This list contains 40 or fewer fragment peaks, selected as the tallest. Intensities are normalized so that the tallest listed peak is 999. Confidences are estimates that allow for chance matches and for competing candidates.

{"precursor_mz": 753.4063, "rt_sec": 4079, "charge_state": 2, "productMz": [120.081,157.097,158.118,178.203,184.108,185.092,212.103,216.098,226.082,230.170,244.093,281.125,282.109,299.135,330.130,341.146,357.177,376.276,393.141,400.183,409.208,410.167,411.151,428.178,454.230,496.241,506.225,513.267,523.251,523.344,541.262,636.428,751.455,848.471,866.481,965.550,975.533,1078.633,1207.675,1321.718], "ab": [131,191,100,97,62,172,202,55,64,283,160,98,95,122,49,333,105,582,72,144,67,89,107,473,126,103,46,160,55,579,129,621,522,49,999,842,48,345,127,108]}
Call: SPNELVDDLFK(tmt), probability 99%
Matched intensity: 94%
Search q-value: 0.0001
Protein: NSFL1 cofactor p47 (Nsfl1c, Q9CZ44)
Position in protein: 114-124
Observed mass: 1504.798 Da
Explained peaks: 376.276 (y1); 523.344 (y2); 636.428 (y3); 751.455 (y4); 866.481 (y5); 965.550 (y6); 1078.633 (y7); 1207.675 (y8); 1321.718 (y9); 185.092 (b2); 299.135 (b3); 428.178 (b4); 541.262 (b5); 848.471 (y5-H2O); 281.125 (b3-H2O); 282.109 (b3-NH3); 410.167 (b4-H2O); 411.151 (b4-NH3); 523.251 (b5-H2O); 157.097 (a2); 400.183 (a4); 513.267 (a5); 184.108 (internal-PN-CO); 212.103 (internal-PN); 216.098 (internal-NE-CO); 226.082 (internal-NE-H2O); 244.093 (internal-NE); 330.130 (internal-VDD); 341.146 (internal-PNE); 357.177 (internal-NEL); 454.230 (internal-PNEL); 120.081 (F immonium); 230.170 (whole tag)

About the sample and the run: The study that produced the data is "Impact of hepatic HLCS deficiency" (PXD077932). The sample originates from Mus musculus. Experimental condition: run type: fraction series; material: liver; genotype: Hlcs floxed; time: 24 h fasted; tmt mix: eGFP-injected control and iCre-injected Hlcs liver knockout; fraction: 19. Cleavage enzyme: trypsin. MS/MS on Orbitrap Fusion Lumos, fragmentation by HCD.